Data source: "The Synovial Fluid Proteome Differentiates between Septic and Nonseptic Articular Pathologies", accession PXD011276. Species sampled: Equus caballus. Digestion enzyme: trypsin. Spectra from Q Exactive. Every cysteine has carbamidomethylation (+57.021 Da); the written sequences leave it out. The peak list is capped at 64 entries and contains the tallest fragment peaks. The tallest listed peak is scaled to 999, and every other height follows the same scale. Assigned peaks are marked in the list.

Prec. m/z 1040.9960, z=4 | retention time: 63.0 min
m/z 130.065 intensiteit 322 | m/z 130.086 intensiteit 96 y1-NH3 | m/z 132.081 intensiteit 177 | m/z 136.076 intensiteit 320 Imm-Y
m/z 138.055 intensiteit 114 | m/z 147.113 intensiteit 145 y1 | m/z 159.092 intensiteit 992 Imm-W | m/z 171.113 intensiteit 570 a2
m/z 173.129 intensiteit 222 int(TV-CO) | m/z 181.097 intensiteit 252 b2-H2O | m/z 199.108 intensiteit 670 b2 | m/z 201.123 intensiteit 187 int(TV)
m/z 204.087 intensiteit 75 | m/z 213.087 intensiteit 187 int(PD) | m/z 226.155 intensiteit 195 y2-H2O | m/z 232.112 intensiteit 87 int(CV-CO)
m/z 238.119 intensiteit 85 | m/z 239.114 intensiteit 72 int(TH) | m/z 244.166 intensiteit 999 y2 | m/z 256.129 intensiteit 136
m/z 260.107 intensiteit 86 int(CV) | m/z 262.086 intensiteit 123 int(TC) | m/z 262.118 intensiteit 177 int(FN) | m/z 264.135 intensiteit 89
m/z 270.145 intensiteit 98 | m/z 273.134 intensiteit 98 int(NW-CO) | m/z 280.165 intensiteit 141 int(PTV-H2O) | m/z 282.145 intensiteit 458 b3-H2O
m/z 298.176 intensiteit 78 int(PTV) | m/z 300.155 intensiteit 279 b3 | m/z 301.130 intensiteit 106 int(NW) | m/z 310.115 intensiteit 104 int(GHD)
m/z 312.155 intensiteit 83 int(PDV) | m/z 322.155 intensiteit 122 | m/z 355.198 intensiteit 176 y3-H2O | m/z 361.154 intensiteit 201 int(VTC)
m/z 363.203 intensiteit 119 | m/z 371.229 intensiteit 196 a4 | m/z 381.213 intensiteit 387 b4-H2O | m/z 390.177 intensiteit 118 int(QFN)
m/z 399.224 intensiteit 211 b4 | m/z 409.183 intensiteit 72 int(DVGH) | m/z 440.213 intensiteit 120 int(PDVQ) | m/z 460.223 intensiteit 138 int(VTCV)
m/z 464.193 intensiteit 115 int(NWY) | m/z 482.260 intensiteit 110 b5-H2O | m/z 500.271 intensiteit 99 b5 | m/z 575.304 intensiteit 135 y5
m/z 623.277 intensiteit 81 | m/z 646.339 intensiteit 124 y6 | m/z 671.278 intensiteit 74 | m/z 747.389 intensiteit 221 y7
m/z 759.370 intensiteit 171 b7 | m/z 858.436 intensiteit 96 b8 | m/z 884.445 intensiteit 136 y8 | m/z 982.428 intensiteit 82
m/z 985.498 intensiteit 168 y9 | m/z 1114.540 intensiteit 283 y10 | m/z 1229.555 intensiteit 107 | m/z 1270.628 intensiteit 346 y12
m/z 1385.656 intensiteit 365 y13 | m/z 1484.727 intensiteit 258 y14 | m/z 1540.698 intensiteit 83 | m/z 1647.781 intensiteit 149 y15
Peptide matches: {"TPTVTCVVVDVGHDFPDVQFNWYVDGVETHTATTEPK": "99%"}
Formula: C186H274N46O61S; Matched intensity: 86%; Backbone bonds with an ion: 18 of 36; Residues whose order the peaks leave open: T1-P2, C6-V7, V9-W22, G26-V27, T33-E35